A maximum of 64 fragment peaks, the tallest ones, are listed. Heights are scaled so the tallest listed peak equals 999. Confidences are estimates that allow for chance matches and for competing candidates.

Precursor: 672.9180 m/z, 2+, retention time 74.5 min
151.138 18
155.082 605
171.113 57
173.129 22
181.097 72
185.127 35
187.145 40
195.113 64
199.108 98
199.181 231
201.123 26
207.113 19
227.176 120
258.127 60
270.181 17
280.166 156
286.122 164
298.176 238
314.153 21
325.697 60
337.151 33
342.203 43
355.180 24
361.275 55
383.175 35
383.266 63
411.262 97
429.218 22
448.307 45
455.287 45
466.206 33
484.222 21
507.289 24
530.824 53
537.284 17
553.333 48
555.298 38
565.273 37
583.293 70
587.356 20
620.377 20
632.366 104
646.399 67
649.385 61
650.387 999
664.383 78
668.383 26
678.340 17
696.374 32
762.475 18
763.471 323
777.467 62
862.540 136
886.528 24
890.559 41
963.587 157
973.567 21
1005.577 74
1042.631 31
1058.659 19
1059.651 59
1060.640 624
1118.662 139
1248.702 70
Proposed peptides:
#1 IILDLISESPIK[+4.0251] (90%)
Elemental formula: C62H105[2H]4N13O19
Calculated monoisotopic mass: 1343.8214 Da
Bond coverage: 8 of 11
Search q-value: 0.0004
Protein match: Heterogeneous nuclear ribonucleoprotein K (HNRNPK, P61978)
Position in protein: 208-219
Residues whose order the peaks leave open: S7-E8, P10-I11
Peak labels:
mz,ion
151.138,y1
199.181,a2
227.176,b2
361.275,y3
448.307,y4
455.287,b4
664.383,y6
777.467,y7
890.559,y8
1005.577,y9
1118.662,y10

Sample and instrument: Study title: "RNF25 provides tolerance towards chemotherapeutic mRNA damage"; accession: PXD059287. organism=Homo sapiens. The sample: strain: HAP1; material: cells; dose: 5 µM; time: 4 hours; extract: diGly (ubiquitin remnant) peptide enrichment. Digested with trypsin. Which instrument and fragmentation? Q Exactive Plus and HCD.